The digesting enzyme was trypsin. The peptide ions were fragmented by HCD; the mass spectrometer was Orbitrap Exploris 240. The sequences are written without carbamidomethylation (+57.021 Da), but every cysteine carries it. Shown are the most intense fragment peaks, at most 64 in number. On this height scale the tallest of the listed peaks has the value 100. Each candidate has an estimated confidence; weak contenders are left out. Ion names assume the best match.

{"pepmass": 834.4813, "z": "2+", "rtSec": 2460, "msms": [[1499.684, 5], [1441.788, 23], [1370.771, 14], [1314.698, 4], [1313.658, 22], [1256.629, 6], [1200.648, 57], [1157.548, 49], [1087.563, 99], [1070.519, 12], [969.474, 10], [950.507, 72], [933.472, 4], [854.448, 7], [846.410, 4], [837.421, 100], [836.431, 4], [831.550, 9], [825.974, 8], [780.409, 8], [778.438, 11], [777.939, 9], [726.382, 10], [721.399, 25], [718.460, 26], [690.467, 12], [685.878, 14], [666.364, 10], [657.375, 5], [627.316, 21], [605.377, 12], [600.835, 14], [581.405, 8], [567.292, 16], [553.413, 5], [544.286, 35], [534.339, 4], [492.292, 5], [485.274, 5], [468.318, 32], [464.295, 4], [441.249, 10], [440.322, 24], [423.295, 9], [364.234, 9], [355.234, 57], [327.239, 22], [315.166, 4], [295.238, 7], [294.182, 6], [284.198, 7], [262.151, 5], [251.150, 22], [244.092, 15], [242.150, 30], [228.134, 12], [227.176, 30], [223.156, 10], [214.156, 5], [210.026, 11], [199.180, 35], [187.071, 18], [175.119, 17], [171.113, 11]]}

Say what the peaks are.
mz,ion
175.119,y_1 +R
262.151,y_2 +S
567.292,y_5 +GFT
666.364,y_6 +V
837.421,y_8 +GN
950.507,y_9 +L
1087.563,y_10 +H
544.286,y_10^2
1200.648,y_11 +L
600.835,y_11^2
657.375,y_12^2 +I
685.878,y_13^2 +G
1441.788,y_14 +A
721.399,y_14^2
777.939,y_15^2 +L
227.176,b_2 +IL
355.234,b_4 +AG
468.318,b_5 +I
581.405,b_6 +L
718.460,b_7 +H
831.550,b_8 +L
933.472,y_9-17
199.180,a_2
327.239,a_4
440.322,a_5
690.467,a_7
825.974,precursor-17^2
171.113,int GI
223.156,int LH-28
242.150,int LAG
251.150,int LH
284.198,int GIL
364.234,int ILH
778.438,y_15^2+i

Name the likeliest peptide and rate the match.
* ILAGILHLGNVGFTSR 99%

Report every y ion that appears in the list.
y1, y2, y5, y6, y8, y9, y10, y11, y12, y13, y14 and y15.

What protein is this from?
Unconventional myosin-Va (MYO5A, Q9Y4I1), residues 328 to 343.

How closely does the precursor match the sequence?
The deviation from the calculated m/z of 834.4832 is -2.3 ppm.

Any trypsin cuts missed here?
Count: 0.